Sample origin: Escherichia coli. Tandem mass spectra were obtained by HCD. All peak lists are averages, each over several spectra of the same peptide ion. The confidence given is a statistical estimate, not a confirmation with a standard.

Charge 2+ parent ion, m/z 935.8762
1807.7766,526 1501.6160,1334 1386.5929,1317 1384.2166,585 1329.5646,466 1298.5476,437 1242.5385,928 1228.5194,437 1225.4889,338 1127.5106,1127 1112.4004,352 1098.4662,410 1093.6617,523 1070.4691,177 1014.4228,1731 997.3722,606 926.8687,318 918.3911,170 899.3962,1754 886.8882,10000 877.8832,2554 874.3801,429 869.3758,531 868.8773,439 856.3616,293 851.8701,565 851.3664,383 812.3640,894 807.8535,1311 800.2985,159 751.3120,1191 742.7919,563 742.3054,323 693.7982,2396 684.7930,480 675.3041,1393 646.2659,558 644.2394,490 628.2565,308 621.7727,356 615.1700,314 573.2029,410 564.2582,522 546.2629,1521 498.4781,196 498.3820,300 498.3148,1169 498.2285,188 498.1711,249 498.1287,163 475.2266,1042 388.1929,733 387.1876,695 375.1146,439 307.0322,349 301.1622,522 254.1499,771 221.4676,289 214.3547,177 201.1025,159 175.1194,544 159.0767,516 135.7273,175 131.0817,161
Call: ASIDGSDLDSHEASSGS(+79.97)R
Confidence: favoured
Competing matches: ASIDGSDLDSHEASS(+79.97)GSR (outside chance)
These differ only in where the modification sits.
From protein: Protein TraG (traG, P33790)
Species: Escherichia coli
Assigned peaks, assuming the first: 131.0817 [a2], 159.0767 [b2], 175.1194 [y1], 254.1499 [b3-H2O], 301.1622 [y3-H3PO4], 375.1146 [int. DGSD], 387.1876 [b4], 388.1929 [y4-H3PO4], 475.2266 [y5-H3PO4], 546.2629 [y6-H3PO4], 564.2582 [y11-H3PO4++], 573.2029 [y5], 621.7727 [y12-H3PO4++], 628.2565 [b7-H2O], 644.2394 [y6], 646.2659 [b7], 675.3041 [y7-H3PO4], 693.7982 [y14-H3PO4++], 742.7919 [y14++], 751.3120 [y15-H3PO4++], 800.2985 [y15++], 807.8535 [y16-H3PO4++], 812.3640 [y8-H3PO4], 851.3664 [y17-H3PO4++], 851.8701 [y17-H3PO4++ isotope], 856.3616 [b9-H2O], 874.3801 [b9], 886.8882 [precursor-H3PO4++], 899.3962 [y9-H3PO4], 926.8687 [precursor-H2O++], 997.3722 [y9], 1014.4228 [y10-H3PO4], 1070.4691 [a11], 1098.4662 [b11], 1112.4004 [y10], 1127.5106 [y11-H3PO4], 1225.4889 [y11], 1242.5385 [y12-H3PO4], 1298.5476 [b13], 1329.5646 [y13-H3PO4], 1386.5929 [y14-H3PO4], 1501.6160 [y15-H3PO4]